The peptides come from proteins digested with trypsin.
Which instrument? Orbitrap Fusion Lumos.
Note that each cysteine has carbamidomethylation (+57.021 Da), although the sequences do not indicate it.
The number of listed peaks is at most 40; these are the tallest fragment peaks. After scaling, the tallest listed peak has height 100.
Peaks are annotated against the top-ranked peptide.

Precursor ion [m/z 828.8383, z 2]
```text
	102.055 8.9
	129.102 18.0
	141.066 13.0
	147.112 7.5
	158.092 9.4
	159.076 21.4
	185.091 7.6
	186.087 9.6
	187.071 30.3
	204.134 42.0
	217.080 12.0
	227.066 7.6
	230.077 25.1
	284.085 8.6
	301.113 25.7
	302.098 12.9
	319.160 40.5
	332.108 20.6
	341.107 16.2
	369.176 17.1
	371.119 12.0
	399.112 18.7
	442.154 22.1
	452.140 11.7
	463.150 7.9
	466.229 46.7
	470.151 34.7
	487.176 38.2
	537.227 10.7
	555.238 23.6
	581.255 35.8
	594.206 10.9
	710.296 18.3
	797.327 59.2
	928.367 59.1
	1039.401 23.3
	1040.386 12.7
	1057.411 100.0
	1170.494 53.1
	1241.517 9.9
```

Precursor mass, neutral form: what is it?
Multiplying (m/z − 1.00728) by 2 gives a neutral mass of 1655.662 Da.

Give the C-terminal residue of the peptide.
Lysine, symbol K.

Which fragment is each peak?
y(1) +K (147.112), y(2) +G (204.134), y(3) +D (319.160), y(4) +F (466.229), y(5) +D (581.255), y(6) +E (710.296), y(7) +S (797.327), y(8) +M (928.367), y(9) +E (1057.411), y(10) +I (1170.494), b(2) +GE (187.071), b(3) +D (302.098), b(5) +NA (487.176), y(1)-H2O (129.102), y(9)-H2O (1039.401), y(9)-NH3 (1040.386), b(3)-H2O (284.085), b(4)-NH3 (399.112), b(5)-NH3 (470.151), a(2) (159.076), NA-CO internal (158.092), NA internal (186.087), SE internal (217.080), DN internal (230.077), DNA internal (301.113), SED internal (332.108), MSED internal (463.150), immonium E (102.055)

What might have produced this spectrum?
GEDNAIEMSEDFDGK (99%)

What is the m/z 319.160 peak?
The peak at m/z 319.160 is y(3): the last 3 residues (DGK), charge 1+.

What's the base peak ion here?
The annotation at m/z 1057.411 is y(9), which stands for the last 9 residues (EMSEDFDGK), charge 1+.

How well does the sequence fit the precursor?
The m/z calculates to 828.8383, so the error is 0.0 ppm.

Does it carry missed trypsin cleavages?
Count: 0.